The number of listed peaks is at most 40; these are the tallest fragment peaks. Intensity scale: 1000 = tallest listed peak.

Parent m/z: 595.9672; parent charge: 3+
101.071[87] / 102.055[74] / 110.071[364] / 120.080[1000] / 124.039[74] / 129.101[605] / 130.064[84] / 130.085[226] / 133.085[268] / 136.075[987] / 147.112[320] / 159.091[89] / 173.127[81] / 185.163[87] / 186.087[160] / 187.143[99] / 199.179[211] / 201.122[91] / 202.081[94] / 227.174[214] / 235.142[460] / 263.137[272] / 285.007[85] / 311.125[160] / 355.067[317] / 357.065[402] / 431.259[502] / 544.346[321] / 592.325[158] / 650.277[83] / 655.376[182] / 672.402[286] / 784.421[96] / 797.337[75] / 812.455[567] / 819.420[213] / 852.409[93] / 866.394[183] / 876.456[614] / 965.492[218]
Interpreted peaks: 147.112 -> y1+ +K | 431.259 -> y5+ | 544.346 -> y6+ +L | 672.402 -> y7+ +Q | 876.456 -> y9+ +GM[Oxidation] | 263.137 -> b2+ +VY | 650.277 -> b6+ | 797.337 -> b7+ +F | 129.101 -> y1-H2O+ | 130.085 -> y1-NH3+ | 655.376 -> y7-NH3+ | 812.455 -> y9-CH4SO+ | 235.142 -> a2+ | 186.087 -> internal AN | 202.081 -> internal NS | 101.071 -> immonium Q | 120.080 -> immonium F | 136.075 -> immonium Y
Match: VYANSDFIGM[Oxidation]QLGGAVK (99%)
Modified residues: oxidation on M10 | Chemical formula: C79H124N20O25S | Mass error: +1.7 ppm | Matched intensity: 65% | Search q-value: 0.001 | Protein: Glycerol-3-phosphate dehydrogenase [NAD(P)+] (gpsA, Q9KNT0) | Protein positions: 187-203 | Taxon: Vibrio cholerae | Observed mass: 1784.880 Da | Order taken from the database: V1-Y2, A3-D6, G9-M10, G13-V16

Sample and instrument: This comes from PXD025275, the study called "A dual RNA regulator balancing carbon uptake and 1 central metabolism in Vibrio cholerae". Species sampled: Vibrio cholerae O1 biovar El Tor str. N16961. Experimental condition: material: cell lysate immunoprecipitate; genotype: wild type with empty vector control; treatment: anti-FLAG pull-down; medium: LB; time: mid-log phase. The digesting enzyme was trypsin. Instrument = Q Exactive Plus; fragmentation = HCD.